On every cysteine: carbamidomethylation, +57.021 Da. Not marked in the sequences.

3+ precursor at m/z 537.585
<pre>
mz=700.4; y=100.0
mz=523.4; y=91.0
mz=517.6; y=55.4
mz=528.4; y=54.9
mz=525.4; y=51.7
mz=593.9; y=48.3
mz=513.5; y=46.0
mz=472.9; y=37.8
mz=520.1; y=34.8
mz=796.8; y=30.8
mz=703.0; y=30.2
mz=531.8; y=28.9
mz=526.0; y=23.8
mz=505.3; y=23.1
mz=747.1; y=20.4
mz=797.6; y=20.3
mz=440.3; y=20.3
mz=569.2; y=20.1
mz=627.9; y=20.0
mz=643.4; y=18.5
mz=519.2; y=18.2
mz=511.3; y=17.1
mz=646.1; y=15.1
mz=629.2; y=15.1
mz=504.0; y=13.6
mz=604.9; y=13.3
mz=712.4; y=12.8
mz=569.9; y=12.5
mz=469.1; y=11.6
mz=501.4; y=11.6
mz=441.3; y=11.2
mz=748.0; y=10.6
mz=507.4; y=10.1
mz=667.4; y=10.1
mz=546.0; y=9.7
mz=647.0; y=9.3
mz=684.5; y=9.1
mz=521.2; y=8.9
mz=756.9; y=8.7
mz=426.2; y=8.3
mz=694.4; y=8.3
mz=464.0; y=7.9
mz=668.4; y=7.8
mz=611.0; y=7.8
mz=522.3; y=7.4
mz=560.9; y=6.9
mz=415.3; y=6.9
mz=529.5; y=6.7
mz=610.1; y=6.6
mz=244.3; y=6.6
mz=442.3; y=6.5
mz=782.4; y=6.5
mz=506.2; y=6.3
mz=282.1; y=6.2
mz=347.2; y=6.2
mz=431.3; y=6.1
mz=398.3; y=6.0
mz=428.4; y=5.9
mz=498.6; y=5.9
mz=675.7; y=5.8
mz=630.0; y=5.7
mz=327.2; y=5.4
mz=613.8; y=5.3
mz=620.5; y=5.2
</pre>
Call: (+43.01)-YFHHNSDFYIPK
Reliability: 80%
Precursor neutral mass: 1609.733 Da
Annotation: 244.3 (y2+) | 520.1 (y4+) | 667.4 (y5+) | 782.4 (y6+) | 560.9 (y9++) | 629.2 (y10++) | 703.0 (y11++) | 469.1 (y11+++) | 415.3 (b6++) | 472.9 (b7++) | 627.9 (b9++) | 684.5 (b10++) | 531.8 (parent-H2O+++) | 521.2 (y4+ M+1)

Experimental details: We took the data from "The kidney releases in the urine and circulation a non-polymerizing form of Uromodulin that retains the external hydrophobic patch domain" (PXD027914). The material is from Homo sapiens. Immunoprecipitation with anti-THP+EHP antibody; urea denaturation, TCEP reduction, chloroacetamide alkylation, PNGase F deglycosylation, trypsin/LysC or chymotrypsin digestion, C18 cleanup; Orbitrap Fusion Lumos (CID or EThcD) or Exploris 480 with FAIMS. The sample: method: Orbitrap Fusion Lumos, trypsin digest, CID. Digestion enzyme: trypsin. Fragmentation: CID. MS2 resolution: low (0.5 m/z tolerance).